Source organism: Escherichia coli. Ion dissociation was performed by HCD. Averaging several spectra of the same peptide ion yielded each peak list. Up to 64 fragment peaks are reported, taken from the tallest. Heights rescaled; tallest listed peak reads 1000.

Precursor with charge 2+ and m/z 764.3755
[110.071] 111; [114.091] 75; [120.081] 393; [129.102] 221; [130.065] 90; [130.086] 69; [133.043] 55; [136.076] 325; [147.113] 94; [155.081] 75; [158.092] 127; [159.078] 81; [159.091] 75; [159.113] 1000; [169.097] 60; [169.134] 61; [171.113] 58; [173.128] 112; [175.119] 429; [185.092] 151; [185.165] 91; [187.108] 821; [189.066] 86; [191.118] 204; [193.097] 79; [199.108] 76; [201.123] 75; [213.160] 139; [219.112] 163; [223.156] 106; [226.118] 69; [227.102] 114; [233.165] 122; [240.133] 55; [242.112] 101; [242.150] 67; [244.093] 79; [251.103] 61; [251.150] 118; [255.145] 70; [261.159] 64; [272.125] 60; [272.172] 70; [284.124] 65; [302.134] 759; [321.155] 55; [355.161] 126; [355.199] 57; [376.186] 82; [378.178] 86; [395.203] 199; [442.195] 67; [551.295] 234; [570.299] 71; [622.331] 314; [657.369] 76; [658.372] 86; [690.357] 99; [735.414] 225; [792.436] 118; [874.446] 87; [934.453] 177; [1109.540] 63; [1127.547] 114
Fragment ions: 159.11 -> a2, 187.11 -> b2, 302.13 -> b3, 175.12 -> y1, 136.08 -> Imm-Y, 622.33 -> y6, 551.30 -> y5, 735.41 -> y7, 395.20 -> y3, 158.09 -> y1-NH3, 1127.55 -> y10, 378.18 -> y3-NH3, 159.08 -> int GT, 159.09 -> Imm-W, 242.15 -> int IAG, 284.12 -> b3-H2O, 1109.54 -> y10-H2O, 169.10 -> b2-H2O, 272.13 -> int DVG, 321.16 -> y2-NH3
Top hit: SVDVGTW(triox)IAGVGYR
Conf.: 0.99
Modifications: trioxidation on W7; Elemental formula: C67H102N18O23; Calculated mass: 1526.7365 Da; Explained intensity: 53%; Bond coverage: 8 of 13; Species: Escherichia coli